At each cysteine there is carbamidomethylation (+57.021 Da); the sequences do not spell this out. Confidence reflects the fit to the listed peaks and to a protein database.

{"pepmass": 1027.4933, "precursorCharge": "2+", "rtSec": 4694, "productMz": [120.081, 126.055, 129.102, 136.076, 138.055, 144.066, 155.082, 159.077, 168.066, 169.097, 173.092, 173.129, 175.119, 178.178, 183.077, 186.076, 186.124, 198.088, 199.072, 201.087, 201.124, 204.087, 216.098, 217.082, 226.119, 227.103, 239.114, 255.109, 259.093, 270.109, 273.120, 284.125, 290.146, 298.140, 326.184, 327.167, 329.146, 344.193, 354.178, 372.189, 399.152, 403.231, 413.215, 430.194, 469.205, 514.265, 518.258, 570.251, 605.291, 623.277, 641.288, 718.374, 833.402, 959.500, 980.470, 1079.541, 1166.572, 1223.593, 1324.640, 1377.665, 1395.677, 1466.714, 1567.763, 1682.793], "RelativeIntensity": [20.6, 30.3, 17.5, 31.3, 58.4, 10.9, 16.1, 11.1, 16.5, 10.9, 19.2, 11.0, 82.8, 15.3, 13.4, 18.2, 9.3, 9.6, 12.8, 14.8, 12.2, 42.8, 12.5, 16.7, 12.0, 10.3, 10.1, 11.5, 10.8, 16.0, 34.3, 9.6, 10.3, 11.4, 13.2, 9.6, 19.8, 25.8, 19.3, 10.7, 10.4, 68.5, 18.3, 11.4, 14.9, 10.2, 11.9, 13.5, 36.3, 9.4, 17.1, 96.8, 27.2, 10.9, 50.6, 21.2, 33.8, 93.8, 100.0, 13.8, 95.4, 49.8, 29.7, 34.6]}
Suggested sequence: GTGGVDTAATGSVFDISN[+0.9840]LDR
Est. probability: 99%
Monoisotopic mass: 2052.9600 Da
Explained intensity: 72%
Bond coverage: 19 of 20
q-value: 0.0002
Stretches of unproven order: G1-T2
Explained peaks:
  1324.640 y12
  718.374 y6
  1395.677 y13
  1223.593 y11
  175.119 y1
  403.231 y3
  980.470 y8
  1466.714 y14
  605.291 y5
  1682.793 y16
  273.120 b4
  1166.572 y10
  1567.763 y15
  833.402 y7
  344.193 a5
  1079.541 y9
  120.081 F immonium
  329.146 internal-GGVD
  354.178 b5-H2O
  173.092 internal-TA
  641.288 b8-H2O
  217.082 internal-DT
  155.082 internal-TA-H2O
  469.205 b6-H2O
  1377.665 y13-H2O
  570.251 b7-H2O
  199.072 internal-DT-H2O
  216.098 b3
  201.124 internal-IS
  518.258 y4
  255.109 b4-H2O
  159.077 b2
  173.129 internal-IS-CO
  372.189 b5
  290.146 y2
  198.088 b3-H2O

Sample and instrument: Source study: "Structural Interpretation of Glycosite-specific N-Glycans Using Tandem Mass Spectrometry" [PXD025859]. Sample conditions: organism: Mus musculus; material: brain; treatment: sialidase. Enzyme used for proteolysis: trypsin. Instrument = Orbitrap Fusion Lumos; fragmentation = HCD.